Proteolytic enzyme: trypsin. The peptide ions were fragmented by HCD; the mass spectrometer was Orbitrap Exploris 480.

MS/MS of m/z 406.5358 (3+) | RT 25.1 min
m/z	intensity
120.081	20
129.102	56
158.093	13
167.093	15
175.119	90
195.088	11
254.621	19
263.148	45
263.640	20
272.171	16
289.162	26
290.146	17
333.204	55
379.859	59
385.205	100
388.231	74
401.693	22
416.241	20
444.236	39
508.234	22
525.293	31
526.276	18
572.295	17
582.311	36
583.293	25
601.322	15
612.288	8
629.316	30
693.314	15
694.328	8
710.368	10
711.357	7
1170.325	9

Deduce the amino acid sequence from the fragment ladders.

For precursor m/z 406.5358 and charge 3+: neutral mass 1216.586 Da.

y series (read from the C-terminus; start 19.018, water plus a proton):
y1 175.119: +156.101 = R
y2 289.162: +114.043 = N
y3 388.231: +99.069 = V
y4 525.293: +137.062 = H
y5 582.311: +57.018 = G
y6 710.368: +128.057 = Q
Interval from the last y ion to the full peptide (MH+): 507.22 = unidentified residues

Stepping through the b ions from the N-terminus, beginning from a proton (1.007):
b(n) 508.234: +507.227 = unidentified residues
b(n) 693.314: +185.080 = a mass that would fit A + N, or G + Q

Together the steps give (507.227 Da)QGHVNR, with each open stretch written as its mass.

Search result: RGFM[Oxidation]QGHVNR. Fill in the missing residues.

- RGFM[Oxidation]: calculated 507.226, observed 507.227
Whole peptide: calculated 1216.588 Da, measured 1216.586.

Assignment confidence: 0.99
Peak assignments: 120.081 (imm F), 158.093 (y1-NH3), 167.093 (GH-CO internal), 175.119 (y1), 195.088 (GH internal), 254.621 (b4 2+), 263.148 (y4 2+), 289.162 (y2), 333.204 (a3), 385.205 (precursor-CH4SO 3+), 388.231 (y3), 444.236 (b4-CH4SO), 508.234 (b4), 525.293 (y4), 572.295 (b5-CH4SO), 582.311 (y5), 629.316 (b6-CH4SO), 693.314 (b6), 710.368 (y6)